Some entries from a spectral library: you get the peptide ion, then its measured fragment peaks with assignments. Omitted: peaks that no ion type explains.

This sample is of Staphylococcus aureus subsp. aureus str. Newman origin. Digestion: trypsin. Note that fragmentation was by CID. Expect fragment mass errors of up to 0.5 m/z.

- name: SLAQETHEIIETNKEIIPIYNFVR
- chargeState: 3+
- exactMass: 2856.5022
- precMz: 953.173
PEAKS
picco 896.44: 99 (b8)
picco 908.54: 1000 (y7)
picco 909.55: 465 (y7 isotope)
picco 919.21: 282 (b16++)
picco 975.76: 96 (b17++)
picco 1009.52: 126 (b9)
picco 1010.60: 80 (b9 isotope)
picco 1021.60: 270 (y8)
picco 1022.65: 219 (y8 isotope)
picco 1122.59: 207 (b10)
picco 1123.54: 124 (b10 isotope)
picco 1134.70: 219 (y9)
picco 1135.74: 153 (y9 isotope)
picco 1165.37: 286 (y19++)
picco 1251.69: 192 (b11)
picco 1252.68: 95 (b11 isotope)
picco 1263.87: 233 (y10)
picco 1264.74: 155 (y10 isotope)
picco 1466.77: 70 (b13)
//
Assignment confidence: 0.99

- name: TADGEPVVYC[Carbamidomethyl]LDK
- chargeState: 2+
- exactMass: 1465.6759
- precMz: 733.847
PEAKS
picco 288.10: 35 (b3)
picco 456.18: 163 (b5-H2O)
picco 474.16: 147 (b5)
picco 497.27: 31 (y8++)
picco 535.31: 60 (y4)
picco 647.87: 63 (y11++)
picco 670.32: 47 (b7)
picco 698.46: 371 (y5)
picco 699.31: 17 (y5 isotope)
picco 724.90: 105 (parent-H2O++)
picco 769.36: 96 (b8)
picco 797.37: 57 (y6)
picco 914.49: 26 (b9-H2O)
picco 932.49: 55 (b9)
picco 993.52: 1000 (y8)
picco 994.39: 49 (y8 isotope)
picco 1092.56: 24 (b10)
picco 1122.49: 28 (y9)
picco 1179.69: 45 (y10)
picco 1294.62: 84 (y11)
picco 1320.66: 23 (b12)
//
Assignment confidence: 0.99

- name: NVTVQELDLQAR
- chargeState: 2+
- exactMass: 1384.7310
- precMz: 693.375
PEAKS
picco 246.11: 122 (y2)
picco 297.15: 147 (b3-H2O)
picco 374.27: 190 (y3)
picco 396.32: 150 (b4-H2O)
picco 487.35: 228 (y4)
picco 586.72: 386 (y10++)
picco 602.31: 325 (y5)
picco 684.12: 1000 (parent-H2O++)
picco 715.46: 302 (y6)
picco 716.57: 105 (y6 isotope)
picco 844.43: 579 (y7)
picco 972.52: 923 (y8)
picco 1012.52: 134 (b9)
picco 1071.67: 263 (y9)
picco 1172.66: 605 (y10)
//
Assignment confidence: 0.99

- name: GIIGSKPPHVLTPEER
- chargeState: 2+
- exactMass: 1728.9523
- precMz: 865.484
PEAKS
picco 304.17: 31 (y2)
picco 400.33: 39 (a5)
picco 428.19: 26 (b5)
picco 530.27: 83 (y4)
picco 531.34: 20 (y4 isotope)
picco 538.33: 23 (b6-H2O)
picco 556.35: 31 (b6)
picco 588.02: 118 (y10++)
picco 631.38: 46 (y5)
picco 632.36: 16 (y5 isotope)
picco 651.91: 20 (y11++)
picco 653.49: 24 (b7)
picco 724.07: 70 (y13++)
picco 744.41: 62 (y6)
picco 745.36: 31 (y6 isotope)
picco 780.66: 66 (y14++)
picco 843.61: 89 (y7)
picco 844.51: 28 (y7 isotope)
picco 856.72: 180 (parent-H2O++)
picco 986.56: 45 (b10)
picco 987.73: 13 (b10 isotope)
picco 1077.57: 84 (y9)
picco 1078.67: 40 (y9 isotope)
picco 1099.65: 43 (b11)
picco 1100.73: 15 (b11 isotope)
picco 1156.66: 34 (y10-H2O)
picco 1157.72: 19 (y10-H2O isotope)
picco 1174.69: 1000 (y10)
picco 1175.69: 583 (y10 isotope)
picco 1200.76: 47 (b12)
picco 1201.84: 44 (b12 isotope)
picco 1426.81: 52 (b14)
picco 1427.94: 39 (b14 isotope)
picco 1555.97: 21 (b15)
picco 1556.81: 18 (b15 isotope)
//
Assignment confidence: 0.99

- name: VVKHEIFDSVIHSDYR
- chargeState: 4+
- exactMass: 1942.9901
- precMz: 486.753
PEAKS
picco 171.12: 146 (a2)
picco 199.19: 95 (b2)
picco 338.19: 939 (y2)
picco 353.85: 283 (b6++)
picco 427.41: 120 (b7++)
picco 446.38: 97 (b4-H2O)
picco 453.12: 100 (y3)
picco 464.31: 53 (b4)
picco 469.19: 218 (b12+++)
picco 536.54: 1000 (b14+++)
picco 540.19: 597 (y4)
picco 541.23: 53 (y4 isotope)
picco 546.41: 440 (y9++)
picco 582.76: 791 (y14+++)
picco 593.38: 88 (b5)
picco 615.91: 583 (y15+++)
picco 620.02: 799 (y10++)
picco 634.67: 142 (b11++)
picco 676.57: 83 (y11++)
picco 677.36: 158 (y5)
picco 678.35: 40 (y5 isotope)
picco 790.43: 53 (y6)
picco 809.65: 192 (y13++)
//
Assignment confidence: 0.99

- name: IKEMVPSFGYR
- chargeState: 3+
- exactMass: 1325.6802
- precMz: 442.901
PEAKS
picco 242.26: 21 (b2)
picco 301.20: 111 (b5++)
picco 338.13: 20 (y2)
picco 354.66: 429 (y6-H2O++)
picco 363.66: 1000 (y6++)
picco 395.19: 214 (y3)
picco 404.27: 172 (y7-H2O++)
picco 502.35: 121 (b4)
picco 525.35: 84 (y4-NH3)
picco 542.13: 103 (y4)
picco 543.15: 37 (y4 isotope)
picco 598.36: 120 (y10-H2O++)
picco 601.33: 683 (b5)
picco 629.39: 64 (y5)
picco 708.36: 279 (y6-H2O)
picco 726.40: 159 (y6)
//
Assignment confidence: 0.99